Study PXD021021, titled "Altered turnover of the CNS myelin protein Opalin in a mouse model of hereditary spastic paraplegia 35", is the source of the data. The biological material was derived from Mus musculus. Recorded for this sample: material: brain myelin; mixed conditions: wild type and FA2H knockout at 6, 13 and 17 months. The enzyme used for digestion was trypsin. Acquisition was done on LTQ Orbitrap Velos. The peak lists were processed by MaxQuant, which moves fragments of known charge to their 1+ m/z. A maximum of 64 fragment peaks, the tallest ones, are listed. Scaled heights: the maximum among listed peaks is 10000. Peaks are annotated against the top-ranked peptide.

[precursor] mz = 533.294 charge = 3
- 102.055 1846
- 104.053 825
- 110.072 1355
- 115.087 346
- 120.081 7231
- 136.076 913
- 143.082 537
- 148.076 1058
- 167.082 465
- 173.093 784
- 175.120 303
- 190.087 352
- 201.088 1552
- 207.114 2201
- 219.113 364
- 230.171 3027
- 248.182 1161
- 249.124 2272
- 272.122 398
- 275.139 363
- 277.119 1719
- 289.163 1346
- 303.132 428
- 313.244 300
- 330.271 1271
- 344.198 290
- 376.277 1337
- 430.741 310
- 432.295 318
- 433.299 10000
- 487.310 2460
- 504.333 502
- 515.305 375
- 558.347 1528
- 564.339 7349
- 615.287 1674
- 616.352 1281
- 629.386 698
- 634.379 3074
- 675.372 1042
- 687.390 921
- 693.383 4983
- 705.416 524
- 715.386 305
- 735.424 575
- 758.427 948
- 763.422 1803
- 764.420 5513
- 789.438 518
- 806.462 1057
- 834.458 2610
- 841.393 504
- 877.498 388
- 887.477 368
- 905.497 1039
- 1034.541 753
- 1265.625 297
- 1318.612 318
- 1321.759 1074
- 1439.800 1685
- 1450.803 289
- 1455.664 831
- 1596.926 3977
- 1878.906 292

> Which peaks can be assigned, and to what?
376.28: y1
433.30: y2
564.34: y3
693.38: y4
764.42: y5
1321.76: y8
1450.80: y9
277.12: b2
634.38: b3
763.42: b4
834.46: b5
905.50: b6
1034.54: b7
675.37: y4-18
249.12: a2
735.42: a4
806.46: a5
877.50: a6
115.09: internal AA-28
143.08: internal AA
173.09: internal EA-28
201.09: internal EA
487.31: internal EK(tmt)
558.35: internal K(tmt)EA
616.35: internal EK(tmt)E
629.39: internal K(tmt)EAA
687.39: internal EK(tmt)EA
102.06: imm(E)
104.05: imm(M)
120.08: imm(F)
230.17: whole tag

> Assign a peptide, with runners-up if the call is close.
1) FEK(tmt)EAAEMGK(tmt) (confidence 99%)

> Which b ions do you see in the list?
b2, b3, b4, b5, b6 and b7.

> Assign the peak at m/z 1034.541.
The peak at m/z 1034.541 is assigned to b7, which represents the first 7 residues (FEKEAAE), charge 1+.

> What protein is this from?
Elongation factor 1-alpha 1 (Eef1a1, P10126), residues 42 to 51 (other genes whose proteins hold it: 1).